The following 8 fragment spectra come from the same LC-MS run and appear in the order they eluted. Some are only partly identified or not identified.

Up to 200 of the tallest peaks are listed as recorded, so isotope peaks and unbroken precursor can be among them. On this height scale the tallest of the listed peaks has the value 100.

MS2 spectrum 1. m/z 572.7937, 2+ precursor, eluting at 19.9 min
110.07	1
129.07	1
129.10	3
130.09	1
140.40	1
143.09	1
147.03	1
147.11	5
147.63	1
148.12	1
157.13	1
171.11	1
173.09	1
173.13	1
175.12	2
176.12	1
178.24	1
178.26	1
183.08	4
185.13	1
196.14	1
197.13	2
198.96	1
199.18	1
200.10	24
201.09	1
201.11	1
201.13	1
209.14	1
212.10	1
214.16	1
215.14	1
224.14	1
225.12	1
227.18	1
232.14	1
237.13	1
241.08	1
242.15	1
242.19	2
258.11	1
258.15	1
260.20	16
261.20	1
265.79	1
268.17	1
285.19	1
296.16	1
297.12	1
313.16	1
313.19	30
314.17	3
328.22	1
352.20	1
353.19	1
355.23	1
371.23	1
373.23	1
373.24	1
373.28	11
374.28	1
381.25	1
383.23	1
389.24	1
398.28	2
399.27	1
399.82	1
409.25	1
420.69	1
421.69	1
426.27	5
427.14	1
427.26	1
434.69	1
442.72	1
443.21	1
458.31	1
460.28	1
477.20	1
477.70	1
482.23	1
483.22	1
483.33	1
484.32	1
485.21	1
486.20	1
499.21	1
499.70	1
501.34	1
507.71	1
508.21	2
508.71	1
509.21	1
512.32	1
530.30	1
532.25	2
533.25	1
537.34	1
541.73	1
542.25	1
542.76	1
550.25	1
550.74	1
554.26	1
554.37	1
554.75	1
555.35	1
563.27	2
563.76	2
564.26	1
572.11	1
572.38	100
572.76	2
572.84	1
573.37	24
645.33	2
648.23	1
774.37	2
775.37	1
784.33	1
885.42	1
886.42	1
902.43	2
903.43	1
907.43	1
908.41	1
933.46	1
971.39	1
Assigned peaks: y(1) +R (175.12), y(4) +NNE (532.25), y(5) +L (645.33), y(6) +E (774.37), y(7) +Q (902.43), b(2) +QL (242.15), y(4)-NH3++ (258.11), y(7)-NH3 (885.42), y(7)-H2O++ (442.72), y(7)-NH3++ (443.21), b(2)-H2O (224.14), b(2)-NH3 (225.12), b(3)-H2O (352.20), b(3)-NH3 (353.19), b(4)-NH3 (482.23), a(2) (214.16), y(1) 13C (176.12), y(4) 13C (533.25), y(6) 13C (775.37), y(7)-NH3 13C (886.42), y(7) 13C (903.43)
Peptide matches:
1. QLQELNNER via the M+1 peak, 80%

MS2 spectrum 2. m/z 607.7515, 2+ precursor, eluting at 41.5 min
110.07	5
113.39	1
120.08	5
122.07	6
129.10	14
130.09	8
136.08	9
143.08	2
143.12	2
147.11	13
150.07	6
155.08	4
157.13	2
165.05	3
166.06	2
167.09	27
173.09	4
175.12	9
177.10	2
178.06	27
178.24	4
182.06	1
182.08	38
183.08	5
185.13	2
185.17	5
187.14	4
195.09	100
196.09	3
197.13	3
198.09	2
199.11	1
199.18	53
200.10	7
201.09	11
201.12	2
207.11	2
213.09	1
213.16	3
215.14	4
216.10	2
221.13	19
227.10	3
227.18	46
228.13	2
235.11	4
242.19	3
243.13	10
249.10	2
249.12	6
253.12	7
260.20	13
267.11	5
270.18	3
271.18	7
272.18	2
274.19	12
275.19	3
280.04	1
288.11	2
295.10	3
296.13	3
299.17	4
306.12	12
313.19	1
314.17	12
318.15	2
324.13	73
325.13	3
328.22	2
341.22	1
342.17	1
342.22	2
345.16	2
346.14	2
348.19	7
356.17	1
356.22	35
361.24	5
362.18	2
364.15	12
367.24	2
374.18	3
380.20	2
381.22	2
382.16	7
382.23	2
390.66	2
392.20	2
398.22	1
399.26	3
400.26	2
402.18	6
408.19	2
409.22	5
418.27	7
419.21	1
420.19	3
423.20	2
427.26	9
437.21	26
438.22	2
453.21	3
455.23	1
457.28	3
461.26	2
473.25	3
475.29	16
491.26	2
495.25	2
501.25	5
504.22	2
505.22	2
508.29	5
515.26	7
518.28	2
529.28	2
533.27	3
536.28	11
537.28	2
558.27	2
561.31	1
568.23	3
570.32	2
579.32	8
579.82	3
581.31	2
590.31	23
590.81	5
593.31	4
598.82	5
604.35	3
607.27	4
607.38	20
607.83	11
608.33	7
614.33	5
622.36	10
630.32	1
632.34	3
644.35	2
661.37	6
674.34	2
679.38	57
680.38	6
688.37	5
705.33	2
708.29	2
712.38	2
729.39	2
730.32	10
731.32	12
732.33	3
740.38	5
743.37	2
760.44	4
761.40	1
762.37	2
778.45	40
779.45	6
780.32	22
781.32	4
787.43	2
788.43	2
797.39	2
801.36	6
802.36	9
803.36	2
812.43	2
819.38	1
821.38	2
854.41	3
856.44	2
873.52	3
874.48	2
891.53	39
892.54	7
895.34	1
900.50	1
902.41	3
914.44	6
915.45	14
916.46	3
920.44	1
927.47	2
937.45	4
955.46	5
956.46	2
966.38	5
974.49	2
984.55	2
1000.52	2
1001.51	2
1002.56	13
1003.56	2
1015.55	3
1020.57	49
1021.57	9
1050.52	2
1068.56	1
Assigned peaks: y(1) +R (175.12), y(3) +YD (453.21), y(6) +PDD (780.32), y(6)++ (390.66), y(7) +D (895.34), y(8) +A (966.38), b(2) +TF (249.12), a(2) (221.13), immonium F (120.08), immonium Y (136.08), y(6) 13C (781.32)
Peptide matches:
1. TFADPDDYDR, 30%

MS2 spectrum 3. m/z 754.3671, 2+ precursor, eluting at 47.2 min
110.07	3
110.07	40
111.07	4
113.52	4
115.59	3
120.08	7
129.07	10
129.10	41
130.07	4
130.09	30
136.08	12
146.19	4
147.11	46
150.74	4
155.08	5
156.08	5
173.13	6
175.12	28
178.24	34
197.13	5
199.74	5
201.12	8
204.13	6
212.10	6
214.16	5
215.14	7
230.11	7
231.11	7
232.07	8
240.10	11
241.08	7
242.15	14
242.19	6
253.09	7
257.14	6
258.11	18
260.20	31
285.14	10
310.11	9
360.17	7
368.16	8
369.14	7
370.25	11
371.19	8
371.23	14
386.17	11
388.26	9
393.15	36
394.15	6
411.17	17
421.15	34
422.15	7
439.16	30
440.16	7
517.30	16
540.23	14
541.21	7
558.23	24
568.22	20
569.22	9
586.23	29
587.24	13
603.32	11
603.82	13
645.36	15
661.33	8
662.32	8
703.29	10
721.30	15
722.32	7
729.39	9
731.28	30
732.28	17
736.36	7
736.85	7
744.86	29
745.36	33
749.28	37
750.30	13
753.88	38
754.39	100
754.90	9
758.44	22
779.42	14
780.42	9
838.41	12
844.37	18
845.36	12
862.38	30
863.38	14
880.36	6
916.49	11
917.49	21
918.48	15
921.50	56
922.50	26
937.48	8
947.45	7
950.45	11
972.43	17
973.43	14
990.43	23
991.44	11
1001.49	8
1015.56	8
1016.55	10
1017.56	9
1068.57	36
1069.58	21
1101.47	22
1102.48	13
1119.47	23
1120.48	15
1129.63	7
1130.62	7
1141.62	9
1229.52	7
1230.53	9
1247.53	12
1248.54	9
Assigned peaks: y(1) +K (147.11), y(2) +I (260.20), y(3) +Q (388.26), y(4) +E (517.30), y(5) +Q (645.36), y(6) +L (758.44), y(7) +Y (921.50), y(8) +F (1068.57), y(9)++ +H (603.32), b(4) (439.16), b(5) +F (586.23), b(6) +Y (749.28), b(7) +L (862.38), b(8) +Q (990.43), b(9) +E (1119.47), b(10) +Q (1247.53), y(1)-H2O (129.10), y(1)-NH3 (130.09), y(2)-H2O (242.19), y(3)-H2O (370.25), y(3)-NH3 (371.23), b(4)-H2O (421.15), b(5)-H2O (568.22), b(6)-H2O (731.28), b(7)-H2O (844.37), b(8)-H2O (972.43), b(9)-H2O (1101.47), b(10)-H2O (1229.52), a(4) (411.17), a(5) (558.23), precursor-H2O++ (744.86), precursor-NH3++ (745.36), internal LQ-CO (214.16), internal QE-CO (230.11), internal QE-H2O (240.10), internal LQ (242.15), internal DH (253.09), internal HF-CO (257.14), internal QE (258.11), internal HF (285.14), internal GDH (310.11), immonium H (110.07), immonium F (120.08), immonium Y (136.08), immonium H 13C (111.07), b(4)-H2O 13C (422.15), b(5)-H2O 13C (569.22), b(5) 13C (587.24), y(9)++ 13C (603.82), b(6)-H2O 13C (732.28), b(7) 13C (863.38), y(7) 13C (922.50), b(8)-H2O 13C (973.43), b(8) 13C (991.44), y(8) 13C (1069.58), b(10)-H2O 13C (1230.53), b(10) 13C (1248.54)
Peptide matches:
1. EGDHFYLQEQIK via the M+1 peak, 99%
Molecular formula: C68H99N17O22

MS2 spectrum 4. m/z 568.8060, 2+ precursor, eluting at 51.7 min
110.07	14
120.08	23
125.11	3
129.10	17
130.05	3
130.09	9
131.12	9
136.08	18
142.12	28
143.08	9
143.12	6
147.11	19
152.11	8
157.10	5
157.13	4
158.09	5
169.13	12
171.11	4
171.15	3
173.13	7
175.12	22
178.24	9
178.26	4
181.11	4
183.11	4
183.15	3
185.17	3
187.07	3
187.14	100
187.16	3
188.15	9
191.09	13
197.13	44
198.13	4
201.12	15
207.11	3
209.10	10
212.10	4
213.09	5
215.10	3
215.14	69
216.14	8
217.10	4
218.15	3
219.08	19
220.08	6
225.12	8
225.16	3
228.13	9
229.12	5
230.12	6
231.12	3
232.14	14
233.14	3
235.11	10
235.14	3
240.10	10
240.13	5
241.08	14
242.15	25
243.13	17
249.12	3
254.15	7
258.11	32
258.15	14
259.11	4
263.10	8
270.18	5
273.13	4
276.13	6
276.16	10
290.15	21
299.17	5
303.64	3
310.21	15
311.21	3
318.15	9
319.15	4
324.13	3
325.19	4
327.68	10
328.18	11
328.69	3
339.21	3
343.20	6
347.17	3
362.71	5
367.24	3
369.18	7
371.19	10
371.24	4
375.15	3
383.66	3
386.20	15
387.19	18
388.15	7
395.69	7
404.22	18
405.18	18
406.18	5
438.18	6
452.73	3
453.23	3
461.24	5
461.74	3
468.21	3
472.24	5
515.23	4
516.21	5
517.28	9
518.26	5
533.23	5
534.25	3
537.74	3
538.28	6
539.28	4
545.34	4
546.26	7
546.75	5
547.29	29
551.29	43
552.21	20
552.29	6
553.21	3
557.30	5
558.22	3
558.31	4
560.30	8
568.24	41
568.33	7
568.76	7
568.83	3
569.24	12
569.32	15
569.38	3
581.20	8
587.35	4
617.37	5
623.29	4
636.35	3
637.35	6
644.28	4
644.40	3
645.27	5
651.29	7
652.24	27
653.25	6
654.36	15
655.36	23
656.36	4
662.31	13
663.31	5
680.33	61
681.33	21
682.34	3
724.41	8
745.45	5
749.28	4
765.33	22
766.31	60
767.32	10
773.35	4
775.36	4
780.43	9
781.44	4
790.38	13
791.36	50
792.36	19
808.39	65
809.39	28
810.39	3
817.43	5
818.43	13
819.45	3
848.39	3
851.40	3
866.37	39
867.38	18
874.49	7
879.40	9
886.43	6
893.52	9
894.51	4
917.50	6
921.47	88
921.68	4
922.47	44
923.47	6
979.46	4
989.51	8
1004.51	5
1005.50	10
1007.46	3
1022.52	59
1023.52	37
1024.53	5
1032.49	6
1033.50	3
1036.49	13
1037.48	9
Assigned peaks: y(1) +K (147.11), y(3) +QE (404.22), y(4) +F (551.29), y(5) +E (680.33), y(6) +Q (808.39), y(7) +L (921.47), y(7)++ (461.24), y(8) +T (1022.52), b(2) +IT (215.14), y(1)-H2O (129.10), y(1)-NH3 (130.09), y(2)-H2O (258.15), y(3)-H2O (386.20), y(3)-NH3 (387.19), y(5)-H2O (662.31), y(6)-H2O (790.38), y(6)-NH3 (791.36), y(6)-H2O++ (395.69), y(7)-NH3++ (452.73), y(8)-H2O (1004.51), b(2)-H2O (197.13), b(3)-H2O (310.21), a(2) (187.14), internal QE-CO (230.12), internal QE-H2O (240.10), internal LQ (242.15), internal QE (258.11), internal TLQ-H2O (325.19), internal TLQ (343.20), internal QEF (405.18), internal TLQE (472.24), internal LQEF (518.26), internal QEFQ (533.23), immonium F (120.08), a(2) 13C (188.15), b(2)-H2O 13C (198.13), b(2) 13C (216.14), b(3)-H2O 13C (311.21), internal QEF 13C (406.18), y(7)-NH3++ 13C (453.23), y(4) 13C (552.29), y(5)-H2O 13C (663.31), y(5) 13C (681.33), y(5) 13C2 (682.34), y(6)-NH3 13C (792.36), y(6) 13C (809.39), y(6) 13C2 (810.39), y(7) 13C (922.47), y(7) 13C2 (923.47), y(8) 13C (1023.52), y(8) 13C2 (1024.53)
Peptide matches:
1. ITLQEFQEK via the M+1 peak, 99%
Molecular formula: C51H82N12O17

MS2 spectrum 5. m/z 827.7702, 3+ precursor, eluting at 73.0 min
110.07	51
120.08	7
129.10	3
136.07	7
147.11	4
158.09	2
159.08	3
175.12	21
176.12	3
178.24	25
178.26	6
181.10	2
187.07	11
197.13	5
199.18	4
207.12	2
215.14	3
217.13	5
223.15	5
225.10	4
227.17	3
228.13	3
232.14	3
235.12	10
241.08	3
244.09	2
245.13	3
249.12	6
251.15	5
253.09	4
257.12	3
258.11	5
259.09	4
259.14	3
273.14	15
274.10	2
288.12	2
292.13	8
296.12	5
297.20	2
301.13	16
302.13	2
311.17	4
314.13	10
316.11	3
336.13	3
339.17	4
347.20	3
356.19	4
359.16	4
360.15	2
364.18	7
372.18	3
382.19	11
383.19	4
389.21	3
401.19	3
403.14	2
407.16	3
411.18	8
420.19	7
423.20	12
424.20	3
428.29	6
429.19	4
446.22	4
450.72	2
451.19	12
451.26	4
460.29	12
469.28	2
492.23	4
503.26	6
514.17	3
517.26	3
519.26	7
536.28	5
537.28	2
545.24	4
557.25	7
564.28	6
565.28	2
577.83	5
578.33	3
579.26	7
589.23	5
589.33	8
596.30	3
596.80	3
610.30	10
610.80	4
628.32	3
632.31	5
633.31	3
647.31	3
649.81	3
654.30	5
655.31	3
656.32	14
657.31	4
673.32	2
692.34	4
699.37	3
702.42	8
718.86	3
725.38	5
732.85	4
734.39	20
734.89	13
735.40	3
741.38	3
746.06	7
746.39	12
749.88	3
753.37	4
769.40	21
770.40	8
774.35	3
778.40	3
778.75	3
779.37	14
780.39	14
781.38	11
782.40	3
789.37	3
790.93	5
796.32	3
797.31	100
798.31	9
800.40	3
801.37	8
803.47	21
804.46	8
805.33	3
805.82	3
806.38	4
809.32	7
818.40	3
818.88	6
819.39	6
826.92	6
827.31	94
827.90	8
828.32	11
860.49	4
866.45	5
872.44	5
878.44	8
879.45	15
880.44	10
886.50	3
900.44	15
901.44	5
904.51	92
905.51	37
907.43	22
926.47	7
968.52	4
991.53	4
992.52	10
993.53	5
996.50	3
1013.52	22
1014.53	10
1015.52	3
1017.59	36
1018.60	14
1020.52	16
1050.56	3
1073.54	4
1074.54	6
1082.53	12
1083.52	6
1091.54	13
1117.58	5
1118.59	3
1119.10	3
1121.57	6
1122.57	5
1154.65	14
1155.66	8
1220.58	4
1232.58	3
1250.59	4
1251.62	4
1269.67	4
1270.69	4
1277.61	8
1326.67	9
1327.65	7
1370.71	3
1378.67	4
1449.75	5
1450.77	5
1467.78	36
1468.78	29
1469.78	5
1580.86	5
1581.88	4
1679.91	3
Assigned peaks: y(1) +R (175.12), y(3) +AT (347.20), y(4) +I (460.29), y(5) +E (589.33), y(6) +I (702.42), y(7) +T (803.47), y(8) +T (904.51), y(9) +I (1017.59), y(10) +H (1154.65), y(10)++ (577.83), y(11) +D (1269.67), y(12) +T (1370.71), y(13) +P (1467.78), y(13)++ (734.39), y(14) +I (1580.86), y(14)++ (790.93), y(17)++ +QQV (968.52), y(19)+++ +HY (746.06), b(2) +FP (245.13), b(3) +H (382.19), b(4) +Y (545.24), b(5) +Q (673.32), b(6) +Q (801.37), b(6)++ (401.19), b(7) +V (900.44), b(7)++ (450.72), b(8) +I (1013.52), y(1)-NH3 (158.09), y(2)-NH3 (259.14), y(8)-H2O (886.50), y(13)-H2O++ (725.38), b(3)-H2O (364.18), b(8)-NH3 (996.50), b(13)-NH3++ (780.39), a(2) (217.13), a(4) (517.26), a(7) (872.44), internal IT-H2O (197.13), internal PH-CO (207.12), internal IT (215.14), internal HI-CO (223.15), internal DH-CO (225.10), internal QV (228.13), internal PH (235.12), internal HI (251.15), internal DH (253.09), internal QQ (257.12), internal HY-CO (273.14), internal YQ (292.13), internal PTD-H2O (296.12), internal HY (301.13), internal PTD (314.13), internal QQV (356.19), internal YQQ (420.19), internal HYQ (429.19), internal PTDH (451.19), internal YQQV (519.26), internal HYQQ (557.25), internal PTDHI (564.28), internal PHYQQ (654.30), internal PHYQQV (753.37), immonium H (110.07), immonium F (120.08), immonium Y (136.07), y(1) 13C (176.12), internal HY 13C (302.13), b(3) 13C (383.19), internal PTDHI 13C (565.28), y(10)++ 13C (578.33), internal PHYQQ 13C (655.31), y(13)++ 13C (734.89), y(13)++ 13C2 (735.40), y(19)+++ 13C (746.39), b(7) 13C (901.44), y(8) 13C (905.51), b(8) 13C (1014.53), b(8) 13C2 (1015.52), y(9) 13C (1018.60), y(10) 13C (1155.66), y(13) 13C (1468.78), y(13) 13C2 (1469.78)
Peptide matches:
1. FPHYQQVIPTDHITTIEIATR via the M+1 peak, 99%
Molecular formula: C113H174N30O33

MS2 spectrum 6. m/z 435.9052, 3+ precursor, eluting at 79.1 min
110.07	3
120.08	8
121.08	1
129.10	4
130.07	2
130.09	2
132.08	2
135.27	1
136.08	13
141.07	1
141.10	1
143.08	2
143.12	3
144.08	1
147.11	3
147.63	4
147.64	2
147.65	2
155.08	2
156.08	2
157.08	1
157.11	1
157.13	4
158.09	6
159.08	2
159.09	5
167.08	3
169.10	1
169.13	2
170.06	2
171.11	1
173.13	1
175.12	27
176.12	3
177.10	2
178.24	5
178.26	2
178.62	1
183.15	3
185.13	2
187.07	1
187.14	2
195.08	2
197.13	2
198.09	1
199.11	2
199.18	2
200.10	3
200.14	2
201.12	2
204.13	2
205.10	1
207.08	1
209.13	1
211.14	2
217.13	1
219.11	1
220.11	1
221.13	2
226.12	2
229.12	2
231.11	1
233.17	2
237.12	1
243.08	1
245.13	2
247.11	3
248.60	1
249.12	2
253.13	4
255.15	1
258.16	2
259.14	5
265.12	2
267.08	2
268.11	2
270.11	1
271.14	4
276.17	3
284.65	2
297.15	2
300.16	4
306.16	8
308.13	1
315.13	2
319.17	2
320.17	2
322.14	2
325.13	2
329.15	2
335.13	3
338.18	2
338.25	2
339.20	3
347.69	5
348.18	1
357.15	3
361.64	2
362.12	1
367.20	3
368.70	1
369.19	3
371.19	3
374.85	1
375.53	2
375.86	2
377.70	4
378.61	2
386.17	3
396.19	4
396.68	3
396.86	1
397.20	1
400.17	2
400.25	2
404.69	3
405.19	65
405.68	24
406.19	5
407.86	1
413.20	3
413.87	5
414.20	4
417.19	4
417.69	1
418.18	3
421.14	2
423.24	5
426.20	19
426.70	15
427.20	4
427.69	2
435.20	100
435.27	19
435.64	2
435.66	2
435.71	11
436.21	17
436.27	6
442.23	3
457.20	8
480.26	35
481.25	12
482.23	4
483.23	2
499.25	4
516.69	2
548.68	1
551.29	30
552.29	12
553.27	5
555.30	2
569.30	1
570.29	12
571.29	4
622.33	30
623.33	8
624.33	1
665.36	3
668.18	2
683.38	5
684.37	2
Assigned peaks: y(1) +R (175.12), y(2) +T (276.17), y(3) +F (423.24), y(4) +G (480.26), y(5) +A (551.29), y(6) +A (622.33), b(2) +QA (200.10), b(3) +A (271.14), b(5) +ID (499.25), b(6) +A (570.29), b(7) +L (683.38), y(1)-H2O (157.11), y(1)-NH3 (158.09), y(2)-H2O (258.16), y(2)-NH3 (259.14), b(3)-H2O (253.13), b(4)-NH3 (367.20), b(7)-H2O (665.36), internal AID (300.16), internal AAID (371.19), immonium F (120.08), immonium F 13C (121.08), y(1) 13C (176.12), b(6) 13C (571.29), y(6) 13C (623.33)
Peptide matches:
1. QAAIDALAAGFTR via the M+1 peak, 99%
Molecular formula: C57H93N17O18

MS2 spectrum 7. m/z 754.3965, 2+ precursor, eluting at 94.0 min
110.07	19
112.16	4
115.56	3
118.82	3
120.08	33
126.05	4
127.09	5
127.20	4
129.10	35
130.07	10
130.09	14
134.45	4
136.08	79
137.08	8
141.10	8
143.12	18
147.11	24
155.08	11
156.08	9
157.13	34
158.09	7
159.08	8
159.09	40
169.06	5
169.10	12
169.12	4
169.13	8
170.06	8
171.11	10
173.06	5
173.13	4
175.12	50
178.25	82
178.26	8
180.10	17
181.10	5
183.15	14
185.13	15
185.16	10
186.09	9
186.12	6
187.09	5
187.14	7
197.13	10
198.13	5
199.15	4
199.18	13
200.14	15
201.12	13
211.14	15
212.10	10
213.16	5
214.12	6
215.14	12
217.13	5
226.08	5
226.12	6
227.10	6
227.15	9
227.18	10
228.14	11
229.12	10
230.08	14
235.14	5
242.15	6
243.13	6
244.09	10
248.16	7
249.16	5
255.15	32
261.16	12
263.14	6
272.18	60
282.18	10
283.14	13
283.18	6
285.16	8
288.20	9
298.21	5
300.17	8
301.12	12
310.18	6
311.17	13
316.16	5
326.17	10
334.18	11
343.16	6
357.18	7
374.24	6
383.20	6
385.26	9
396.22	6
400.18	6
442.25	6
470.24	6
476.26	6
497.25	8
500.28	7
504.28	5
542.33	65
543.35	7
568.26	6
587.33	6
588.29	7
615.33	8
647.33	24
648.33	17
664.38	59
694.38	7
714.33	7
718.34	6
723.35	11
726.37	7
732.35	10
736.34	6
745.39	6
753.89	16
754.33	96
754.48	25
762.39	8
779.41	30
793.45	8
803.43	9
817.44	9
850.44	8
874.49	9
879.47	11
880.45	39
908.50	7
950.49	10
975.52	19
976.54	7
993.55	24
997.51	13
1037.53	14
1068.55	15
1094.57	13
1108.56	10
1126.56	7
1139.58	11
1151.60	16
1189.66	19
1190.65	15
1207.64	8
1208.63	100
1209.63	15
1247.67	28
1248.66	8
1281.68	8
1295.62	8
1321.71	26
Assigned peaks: y(1) +R (175.12), y(2) +I (288.20), y(5) +FQT (664.38), y(6) +N[Deamidated] (779.41), y(7) +T (880.45), y(8) +L (993.55), y(9) +T (1094.57), y(10) +G (1151.60), y(11) +G (1208.63), y(12) +L (1321.71), b(2) +WL (300.17), y(1)-NH3 (158.09), y(4)-NH3 (500.28), y(6)-NH3 (762.39), y(8)-H2O (975.52), b(5)-H2O (497.25), a(2) (272.18), precursor-H2O++ (745.39), internal LGG (228.14), immonium F (120.08), immonium W (159.09), y(11) 13C (1209.63)
Peptide matches:
1. WLGGTLTN[Deamidated]FQTIR, 99%
Molecular formula: C69H106N18O20

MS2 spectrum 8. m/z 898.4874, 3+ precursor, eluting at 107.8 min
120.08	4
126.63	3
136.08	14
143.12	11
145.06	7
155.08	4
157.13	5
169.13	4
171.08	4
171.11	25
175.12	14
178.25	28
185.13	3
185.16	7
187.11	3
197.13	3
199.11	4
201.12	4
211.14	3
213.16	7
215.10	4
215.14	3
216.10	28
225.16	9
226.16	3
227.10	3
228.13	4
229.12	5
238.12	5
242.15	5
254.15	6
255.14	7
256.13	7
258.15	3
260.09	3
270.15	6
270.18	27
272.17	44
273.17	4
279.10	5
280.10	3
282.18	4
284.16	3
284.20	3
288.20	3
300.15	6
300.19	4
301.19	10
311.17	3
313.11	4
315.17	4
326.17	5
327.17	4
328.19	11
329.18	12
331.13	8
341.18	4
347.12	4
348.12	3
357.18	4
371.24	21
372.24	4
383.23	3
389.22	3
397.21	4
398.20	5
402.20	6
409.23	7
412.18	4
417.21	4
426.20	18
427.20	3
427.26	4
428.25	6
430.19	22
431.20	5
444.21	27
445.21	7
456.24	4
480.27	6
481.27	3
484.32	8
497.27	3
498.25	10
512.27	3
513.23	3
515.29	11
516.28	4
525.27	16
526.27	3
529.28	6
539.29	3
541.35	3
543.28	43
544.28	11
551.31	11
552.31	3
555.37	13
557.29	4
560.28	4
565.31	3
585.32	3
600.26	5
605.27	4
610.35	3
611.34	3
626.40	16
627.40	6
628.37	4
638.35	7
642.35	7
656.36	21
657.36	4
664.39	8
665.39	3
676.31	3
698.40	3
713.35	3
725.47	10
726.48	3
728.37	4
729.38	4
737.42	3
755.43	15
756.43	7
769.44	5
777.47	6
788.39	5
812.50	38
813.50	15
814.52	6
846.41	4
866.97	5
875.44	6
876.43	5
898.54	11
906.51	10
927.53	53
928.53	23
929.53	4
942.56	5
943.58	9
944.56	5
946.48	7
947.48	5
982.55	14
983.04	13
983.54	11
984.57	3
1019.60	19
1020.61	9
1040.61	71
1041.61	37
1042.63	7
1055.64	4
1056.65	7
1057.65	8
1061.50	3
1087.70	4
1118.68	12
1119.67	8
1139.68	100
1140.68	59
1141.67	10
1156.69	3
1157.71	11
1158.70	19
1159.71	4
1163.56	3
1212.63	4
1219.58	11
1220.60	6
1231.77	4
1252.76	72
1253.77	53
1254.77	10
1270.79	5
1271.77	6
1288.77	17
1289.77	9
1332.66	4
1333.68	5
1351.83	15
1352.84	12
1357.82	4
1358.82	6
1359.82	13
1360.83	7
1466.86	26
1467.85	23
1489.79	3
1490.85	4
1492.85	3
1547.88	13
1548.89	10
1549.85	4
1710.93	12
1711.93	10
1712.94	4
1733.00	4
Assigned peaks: y(1) +R (175.12), y(2) +P (272.17), y(3) +H (409.23), y(4) +A (480.27), y(5) +A (551.31), y(6) +L (664.39), y(7) +I (777.47), y(8) +E (906.51), y(9) +L (1019.60), y(10) +V (1118.68), y(11) +L (1231.77), y(12) +G (1288.77), y(13) +A (1359.82), y(14) +M (1490.85), y(15) +G (1547.88), y(16) +Y (1710.93), y(19)++ +PGV (982.55), b(2) +VA (171.11), b(3) +V (270.18), y(2)-NH3 (255.14), y(14)-NH3++ (737.42), a(2) (143.12), internal AGL (242.15), internal PGV (254.15), internal SGD (260.09), internal VIS-H2O (282.18), internal AVI (284.20), internal VIS (300.19), internal SSGD (347.12), internal PGVY (417.21), internal EILA (427.26), internal PGVYGM (605.27), immonium Y (136.08), y(2) 13C (273.17), y(4) 13C (481.27), y(5) 13C (552.31), y(6) 13C (665.39), y(19)++ 13C (983.04), y(19)++ 13C2 (983.54), y(9) 13C (1020.61), y(12) 13C (1289.77), y(13) 13C (1360.83), y(16) 13C (1711.93), y(16) 13C2 (1712.94)
Peptide matches:
1. VAVISSGDPGVYGMAGLVLEILAAHPR via the M+1 peak, 99%
Molecular formula: C121H198N32O35S

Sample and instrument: Biological source: Moorella thermoacetica ATCC 39073. Proteolysis was carried out with trypsin. Precursors were fragmented using HCD; instrument: Orbitrap Fusion Lumos.